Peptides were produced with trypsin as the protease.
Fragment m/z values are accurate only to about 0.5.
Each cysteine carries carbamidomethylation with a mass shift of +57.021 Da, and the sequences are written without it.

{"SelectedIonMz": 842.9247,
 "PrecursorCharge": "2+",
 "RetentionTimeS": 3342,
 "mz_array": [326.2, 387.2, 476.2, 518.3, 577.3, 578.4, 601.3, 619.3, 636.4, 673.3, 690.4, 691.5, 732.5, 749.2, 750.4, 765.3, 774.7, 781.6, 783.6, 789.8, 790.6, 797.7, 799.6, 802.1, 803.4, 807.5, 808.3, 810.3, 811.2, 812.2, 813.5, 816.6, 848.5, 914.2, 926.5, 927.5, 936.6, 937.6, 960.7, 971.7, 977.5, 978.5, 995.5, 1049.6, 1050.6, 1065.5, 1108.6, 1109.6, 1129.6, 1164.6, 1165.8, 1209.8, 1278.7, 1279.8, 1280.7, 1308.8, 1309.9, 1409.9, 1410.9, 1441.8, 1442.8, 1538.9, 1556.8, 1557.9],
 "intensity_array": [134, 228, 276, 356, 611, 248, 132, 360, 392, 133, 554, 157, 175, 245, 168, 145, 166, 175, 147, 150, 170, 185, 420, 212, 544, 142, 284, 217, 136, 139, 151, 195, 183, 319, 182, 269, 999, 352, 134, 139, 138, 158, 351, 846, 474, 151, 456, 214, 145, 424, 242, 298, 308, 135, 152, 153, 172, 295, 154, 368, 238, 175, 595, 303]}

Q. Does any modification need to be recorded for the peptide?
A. No modifications to list.

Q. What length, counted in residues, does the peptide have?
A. 14 residues long.

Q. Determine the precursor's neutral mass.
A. By the relation M = (m/z − 1.00728) × 2, M is 1683.835 Da.

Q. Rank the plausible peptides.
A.
- KDYNDLVFLTAEEK, probability 99%

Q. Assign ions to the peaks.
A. y4 = 476.2, y5 = 577.3, y6 = 690.4, y8 = 936.6, y9 = 1049.6, y10 = 1164.6, y11 = 1278.7, y12 = 1441.8, y13 = 1556.8, b5 = 636.4, b7 = 848.5, b8 = 995.5, b9 = 1108.6, b10 = 1209.8, b11 = 1280.7, b13 = 1538.9, y3-18 = 387.2, y6-17 = 673.3, b5-17 = 619.3, b6-17 = 732.5, b8-18 = 977.5, b8-17 = 978.5, y5 M+1 = 578.4, y6 M+1 = 691.5, y8 M+1 = 937.6, y9 M+1 = 1050.6, b9 M+1 = 1109.6, y10 M+1 = 1165.8, y11 M+1 = 1279.8, y12 M+1 = 1442.8, y13 M+1 = 1557.9

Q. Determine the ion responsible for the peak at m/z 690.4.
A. m/z: 690.4 | Ion: y6 | Description: the last 6 residues (LTAEEK), charge 1+